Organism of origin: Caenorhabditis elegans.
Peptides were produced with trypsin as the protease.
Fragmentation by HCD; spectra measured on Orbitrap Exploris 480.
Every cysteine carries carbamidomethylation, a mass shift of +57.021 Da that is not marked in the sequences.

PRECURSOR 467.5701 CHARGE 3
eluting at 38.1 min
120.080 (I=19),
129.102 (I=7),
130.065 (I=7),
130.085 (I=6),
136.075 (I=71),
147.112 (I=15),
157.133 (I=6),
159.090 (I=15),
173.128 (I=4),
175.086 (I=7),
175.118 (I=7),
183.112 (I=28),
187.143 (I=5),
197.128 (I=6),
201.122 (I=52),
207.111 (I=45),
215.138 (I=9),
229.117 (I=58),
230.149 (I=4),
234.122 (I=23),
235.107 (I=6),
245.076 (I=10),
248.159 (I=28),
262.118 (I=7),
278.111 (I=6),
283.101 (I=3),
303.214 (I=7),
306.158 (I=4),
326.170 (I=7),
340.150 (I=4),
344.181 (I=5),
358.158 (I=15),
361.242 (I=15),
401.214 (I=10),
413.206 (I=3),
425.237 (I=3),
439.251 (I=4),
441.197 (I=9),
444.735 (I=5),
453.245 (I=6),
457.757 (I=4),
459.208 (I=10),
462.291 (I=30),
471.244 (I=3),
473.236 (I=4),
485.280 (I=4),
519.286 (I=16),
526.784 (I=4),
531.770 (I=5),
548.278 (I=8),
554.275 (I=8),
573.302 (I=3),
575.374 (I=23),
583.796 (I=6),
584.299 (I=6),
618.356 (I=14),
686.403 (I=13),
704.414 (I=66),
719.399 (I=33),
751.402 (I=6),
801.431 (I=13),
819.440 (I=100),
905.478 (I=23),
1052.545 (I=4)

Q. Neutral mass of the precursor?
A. 1399.688 Da, from (m/z − 1.00728) × 3.

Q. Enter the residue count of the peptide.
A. It has 11 residues.

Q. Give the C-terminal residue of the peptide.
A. R = arginine.

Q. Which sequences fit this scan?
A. AYNFWTVSEKR, 99%

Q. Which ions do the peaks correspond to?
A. 136.08 is imm(Y), 207.11 is a2+, 719.40 is y6+, 905.48 is y7+, 120.08 is imm(F), 519.29 is y4+, 159.09 is imm(W), 618.36 is y5+, 303.21 is y2+, 175.12 is y1+, 235.11 is b2+, 584.30 is y9++ isotope, 583.80 is y9++, 453.25 is y7++, 444.74 is y7-NH3++, 526.78 is y8++, 1052.55 is y8+

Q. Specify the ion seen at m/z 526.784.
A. m/z 526.784 represents y8++, namely the last 8 residues (FWTVSEKR), charge 2+.

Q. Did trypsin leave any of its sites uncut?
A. Missed cleavages: 1; C-terminal to K10.

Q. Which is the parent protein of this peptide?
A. Vitellogenin-3 (vit-3, Q9N4J2), residues 1233 to 1243 (shared; other genes: 2).

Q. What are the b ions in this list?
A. b2.